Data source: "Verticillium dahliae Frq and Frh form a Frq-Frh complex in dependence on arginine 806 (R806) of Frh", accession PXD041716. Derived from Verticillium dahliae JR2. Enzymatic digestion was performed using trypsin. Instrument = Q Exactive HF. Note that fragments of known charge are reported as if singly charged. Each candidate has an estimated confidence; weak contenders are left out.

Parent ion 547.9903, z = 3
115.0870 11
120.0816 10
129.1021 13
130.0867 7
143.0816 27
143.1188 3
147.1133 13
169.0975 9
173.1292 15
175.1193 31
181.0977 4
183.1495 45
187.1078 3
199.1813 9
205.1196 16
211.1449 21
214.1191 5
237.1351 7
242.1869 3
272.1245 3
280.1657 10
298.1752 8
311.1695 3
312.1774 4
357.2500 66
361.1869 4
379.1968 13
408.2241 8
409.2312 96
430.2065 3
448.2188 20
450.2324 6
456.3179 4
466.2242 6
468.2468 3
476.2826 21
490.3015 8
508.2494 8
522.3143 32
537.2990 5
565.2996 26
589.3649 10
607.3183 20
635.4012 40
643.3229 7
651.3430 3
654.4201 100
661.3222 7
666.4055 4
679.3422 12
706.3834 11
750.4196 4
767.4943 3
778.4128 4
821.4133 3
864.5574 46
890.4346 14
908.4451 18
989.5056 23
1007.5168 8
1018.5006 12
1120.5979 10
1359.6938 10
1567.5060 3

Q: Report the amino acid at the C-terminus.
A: K, that is, lysine.

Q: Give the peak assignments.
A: 147.1133 (y1); 357.2500 (y3); 456.3179 (y4); 654.4201 (y6); 864.5574 (y8); 666.4055 (y13^2); 143.0816 (b2); 214.1191 (b3); 311.1695 (b4); 408.2241 (b5); 679.3422 (b8); 778.4128 (b9); 129.1021 (y1-18); 130.0867 (y1-17); 242.1869 (y2-18); 115.0870 (a2); 651.3430 (a8); 750.4196 (a9); 272.1245 (int PSS); 280.1657 (int PTV-18); 298.1752 (int PTV); 379.1968 (int PPPS); 468.2468 (int PPSSV); 565.2996 (int PPPSSV)

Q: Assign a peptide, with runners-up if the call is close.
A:
- AAAPPPSSVPLPTVPLK | very strong

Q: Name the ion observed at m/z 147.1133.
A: The ion observed at m/z 147.1133 is y1. It represents the last residue (K), charge 1+.

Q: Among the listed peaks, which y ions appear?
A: y1, y3, y4, y6, y8 and y13.

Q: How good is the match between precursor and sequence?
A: Error in ppm: -0.7 (calculated m/z 547.9907).

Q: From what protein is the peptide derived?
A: 4-hydroxyphenylpyruvate dioxygenase (VDGE_03922, A0A366NJW7), residues 204 to 220 (shared; other genes: 1).